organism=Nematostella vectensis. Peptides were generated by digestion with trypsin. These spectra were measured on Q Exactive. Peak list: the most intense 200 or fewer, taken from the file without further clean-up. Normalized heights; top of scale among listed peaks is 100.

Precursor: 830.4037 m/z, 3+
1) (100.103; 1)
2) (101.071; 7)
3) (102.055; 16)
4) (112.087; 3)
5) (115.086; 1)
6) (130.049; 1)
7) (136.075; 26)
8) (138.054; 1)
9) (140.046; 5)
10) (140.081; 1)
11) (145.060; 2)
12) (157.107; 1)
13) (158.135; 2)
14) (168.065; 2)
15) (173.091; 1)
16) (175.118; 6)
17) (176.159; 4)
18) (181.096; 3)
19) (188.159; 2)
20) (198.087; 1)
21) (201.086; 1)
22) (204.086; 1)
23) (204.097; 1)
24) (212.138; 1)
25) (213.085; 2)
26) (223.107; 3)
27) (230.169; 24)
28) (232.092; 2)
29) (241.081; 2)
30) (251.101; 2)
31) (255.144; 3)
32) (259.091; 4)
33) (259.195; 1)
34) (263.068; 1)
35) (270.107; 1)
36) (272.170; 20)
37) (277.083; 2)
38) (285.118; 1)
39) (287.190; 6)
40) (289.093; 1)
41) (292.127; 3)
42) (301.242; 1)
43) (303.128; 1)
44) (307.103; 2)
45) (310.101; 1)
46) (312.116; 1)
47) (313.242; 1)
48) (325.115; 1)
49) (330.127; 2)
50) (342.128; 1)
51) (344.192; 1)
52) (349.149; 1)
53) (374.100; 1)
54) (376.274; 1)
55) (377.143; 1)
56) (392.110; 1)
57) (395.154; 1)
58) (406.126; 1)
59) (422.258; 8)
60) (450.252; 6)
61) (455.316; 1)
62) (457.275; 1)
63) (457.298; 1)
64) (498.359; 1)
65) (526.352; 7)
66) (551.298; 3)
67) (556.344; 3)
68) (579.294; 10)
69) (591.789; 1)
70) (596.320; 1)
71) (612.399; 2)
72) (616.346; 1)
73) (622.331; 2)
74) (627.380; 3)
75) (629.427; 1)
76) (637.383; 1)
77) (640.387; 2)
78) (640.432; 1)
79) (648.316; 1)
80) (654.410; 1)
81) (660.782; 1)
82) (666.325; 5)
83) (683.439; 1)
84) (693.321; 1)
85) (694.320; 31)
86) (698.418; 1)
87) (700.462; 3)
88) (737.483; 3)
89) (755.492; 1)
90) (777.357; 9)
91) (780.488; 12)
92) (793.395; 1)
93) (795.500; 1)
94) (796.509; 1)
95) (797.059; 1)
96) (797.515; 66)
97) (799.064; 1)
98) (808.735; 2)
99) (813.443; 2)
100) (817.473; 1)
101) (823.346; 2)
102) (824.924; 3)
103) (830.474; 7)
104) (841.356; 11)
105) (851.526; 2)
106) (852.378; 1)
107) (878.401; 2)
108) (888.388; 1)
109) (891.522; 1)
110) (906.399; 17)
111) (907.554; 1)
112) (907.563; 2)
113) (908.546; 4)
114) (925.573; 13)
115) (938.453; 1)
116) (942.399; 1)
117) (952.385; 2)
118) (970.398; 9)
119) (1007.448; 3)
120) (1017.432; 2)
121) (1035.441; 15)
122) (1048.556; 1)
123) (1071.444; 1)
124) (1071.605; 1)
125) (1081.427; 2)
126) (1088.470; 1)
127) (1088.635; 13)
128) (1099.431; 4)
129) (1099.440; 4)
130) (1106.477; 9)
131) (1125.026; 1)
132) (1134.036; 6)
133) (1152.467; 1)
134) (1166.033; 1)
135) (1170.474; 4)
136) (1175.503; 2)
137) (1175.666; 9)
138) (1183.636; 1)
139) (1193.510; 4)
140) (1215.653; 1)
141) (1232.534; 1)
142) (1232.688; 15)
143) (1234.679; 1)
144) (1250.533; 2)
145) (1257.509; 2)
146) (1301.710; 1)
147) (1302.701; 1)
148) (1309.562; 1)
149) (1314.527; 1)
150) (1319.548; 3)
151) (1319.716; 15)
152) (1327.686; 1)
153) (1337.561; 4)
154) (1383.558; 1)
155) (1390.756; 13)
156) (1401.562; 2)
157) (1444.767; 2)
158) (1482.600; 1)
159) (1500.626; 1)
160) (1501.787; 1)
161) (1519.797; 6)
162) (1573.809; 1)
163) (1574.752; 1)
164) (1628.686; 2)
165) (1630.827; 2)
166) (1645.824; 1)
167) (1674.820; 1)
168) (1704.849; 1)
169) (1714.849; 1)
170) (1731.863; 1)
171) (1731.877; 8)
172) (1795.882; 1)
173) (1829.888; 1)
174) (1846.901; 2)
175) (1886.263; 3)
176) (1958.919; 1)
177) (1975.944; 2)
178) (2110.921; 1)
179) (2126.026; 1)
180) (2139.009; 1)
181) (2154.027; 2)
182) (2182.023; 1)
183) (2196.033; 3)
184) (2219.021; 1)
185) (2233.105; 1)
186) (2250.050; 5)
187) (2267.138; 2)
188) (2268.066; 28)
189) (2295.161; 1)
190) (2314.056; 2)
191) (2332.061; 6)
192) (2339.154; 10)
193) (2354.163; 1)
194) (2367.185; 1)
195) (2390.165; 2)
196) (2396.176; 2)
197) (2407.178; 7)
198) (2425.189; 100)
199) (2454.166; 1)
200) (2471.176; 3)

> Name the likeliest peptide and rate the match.
- (+229.16)-GYEDM(+15.99)EEASGSYQPAK(+229.16)PR (prob. 99%)

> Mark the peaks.
m/z 175.118: y_1 +R
m/z 272.170: y_2 +P
m/z 629.427: y_3 +K(+229.16)
m/z 700.462: y_4 +A
m/z 797.515: y_5 +P
m/z 925.573: y_6 +Q
m/z 1088.635: y_7 +Y
m/z 1175.666: y_8 +S
m/z 1232.688: y_9 +G
m/z 1319.716: y_10 +S
m/z 1390.756: y_11 +A
m/z 1519.797: y_12 +E
m/z 824.924: y_13++ +E
m/z 1795.882: y_14 +M(+15.99)
m/z 287.190: b_1 +(+229.16)-G
m/z 450.252: b_2 +Y
m/z 579.294: b_3 +E
m/z 694.320: b_4 +D
m/z 841.356: b_5 +M(+15.99)
m/z 970.398: b_6 +E
m/z 1099.440: b_7 +E
m/z 1170.474: b_8 +A
m/z 1257.509: b_9 +S
m/z 1314.527: b_10 +G
m/z 1401.562: b_11 +S
m/z 157.107: y_1-H2O
m/z 255.144: y_2-NH3
m/z 612.399: y_3-NH3
m/z 683.439: y_4-NH3
m/z 780.488: y_5-NH3
m/z 908.546: y_6-NH3
m/z 1071.605: y_7-NH3
m/z 1215.653: y_9-NH3
m/z 1301.710: y_10-H2O
m/z 1302.701: y_10-NH3
m/z 1501.787: y_12-H2O
m/z 1630.827: y_13-H2O
m/z 1731.877: y_14-CH4SO
m/z 1846.901: y_15-CH4SO
m/z 1975.944: y_16-CH4SO
m/z 2139.009: y_17-CH4SO
m/z 777.357: b_5-CH4SO
m/z 823.346: b_5-H2O
m/z 906.399: b_6-CH4SO
m/z 952.385: b_6-H2O
m/z 1035.441: b_7-CH4SO
m/z 1081.427: b_7-H2O
m/z 1106.477: b_8-CH4SO
m/z 1152.467: b_8-H2O
m/z 1193.510: b_9-CH4SO
m/z 1250.533: b_10-CH4SO
m/z 1337.561: b_11-CH4SO
m/z 1383.558: b_11-H2O
m/z 1500.626: b_12-CH4SO
m/z 1628.686: b_13-CH4SO
m/z 2154.027: b_16-CH4SO
m/z 259.195: a_1
m/z 422.258: a_2
m/z 551.298: a_3
m/z 666.325: a_4
m/z 942.399: a_6
m/z 1071.444: a_7
m/z 145.060: internal SG
m/z 173.091: internal EA-CO
m/z 201.086: internal EA
m/z 223.107: internal SY-CO
m/z 232.092: internal SGS
m/z 241.081: internal EE-H2O
m/z 251.101: internal SY
m/z 259.091: internal EE
m/z 263.068: internal DM(+15.99)
m/z 277.083: internal M(+15.99)E
m/z 292.127: internal YQ
m/z 303.128: internal ASGS
m/z 312.116: internal EEA-H2O
m/z 330.127: internal EEA
m/z 374.100: internal EDM(+15.99)-H2O
m/z 392.110: internal EDM(+15.99)
m/z 395.154: internal SGSY
m/z 406.126: internal M(+15.99)EE
m/z 455.316: internal K(+229.16)P
m/z 526.352: internal PAK(+229.16)
m/z 654.410: internal QPAK(+229.16)
m/z 101.071: imm Q
m/z 102.055: imm E
m/z 112.087: imm R-NH3
m/z 136.075: imm Y
m/z 230.169: intact tag

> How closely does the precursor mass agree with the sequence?
The theoretical value, m/z 830.4055, yields a relative error of -2.1 ppm.

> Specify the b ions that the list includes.
b1, b2, b3, b4, b5, b6, b7, b8, b9, b10 and b11.

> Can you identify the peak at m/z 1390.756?
m/z 1390.756 is due to y_11, that is, the last 11 residues (ASGSYQPAKPR), charge 1+.